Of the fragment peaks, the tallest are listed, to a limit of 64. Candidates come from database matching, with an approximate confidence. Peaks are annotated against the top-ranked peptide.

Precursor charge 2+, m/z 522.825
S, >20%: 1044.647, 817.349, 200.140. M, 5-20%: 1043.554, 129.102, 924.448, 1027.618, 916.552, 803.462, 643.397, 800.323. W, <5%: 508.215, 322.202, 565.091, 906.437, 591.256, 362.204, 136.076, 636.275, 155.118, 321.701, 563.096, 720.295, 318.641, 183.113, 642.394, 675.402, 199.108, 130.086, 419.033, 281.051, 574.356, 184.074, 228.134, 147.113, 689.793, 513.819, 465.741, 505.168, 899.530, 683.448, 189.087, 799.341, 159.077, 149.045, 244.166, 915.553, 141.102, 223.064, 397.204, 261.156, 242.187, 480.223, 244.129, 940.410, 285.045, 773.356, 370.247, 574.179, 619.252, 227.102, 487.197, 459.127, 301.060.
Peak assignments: 147.113 [y1], 261.156 [y2], 362.204 [y3], 574.356 [y5], 675.402 [y6], 803.462 [y7], 916.552 [y8], 242.187 [b2], 370.247 [b3], 683.448 [b6], 129.102 [y1-H2O], 130.086 [y1-NH3], 244.129 [y2-NH3], 899.530 [y8-NH3], 513.819 [p-H2O++], 1044.647 [p]
Rank 1: KLQTLVTNK - 0.90
Mods: none
Molecular formula: C46H85N13O14
Theoretical neutral mass: 1043.6339 Da
Matched intensity: 40%
Cleavages seen: 7 of 8
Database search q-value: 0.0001
From protein: Cyclic AMP-responsive element-binding protein 3-like protein 1 (CREB3L1, Q96BA8)
Position in protein: 352-360
Measured neutral mass: 1043.635 Da
Order not fixed by the main ion series: L5-V6

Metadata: Organism of origin: Homo sapiens. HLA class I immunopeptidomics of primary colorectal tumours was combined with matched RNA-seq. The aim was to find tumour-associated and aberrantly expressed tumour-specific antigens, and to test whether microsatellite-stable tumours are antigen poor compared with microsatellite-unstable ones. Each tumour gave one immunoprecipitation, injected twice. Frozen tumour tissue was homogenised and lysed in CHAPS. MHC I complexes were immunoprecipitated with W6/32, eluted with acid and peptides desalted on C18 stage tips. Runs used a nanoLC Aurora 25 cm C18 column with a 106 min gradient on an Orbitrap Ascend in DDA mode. Experimental condition: material: primary tumor tissue (sigmoid colon); clinical group: colon adenocarcinoma; extract: HLA class I peptides (W6/32 immunoprecipitation). Digestion protocol: none (no protease). Measurements were performed with Orbitrap Ascend as the instrument.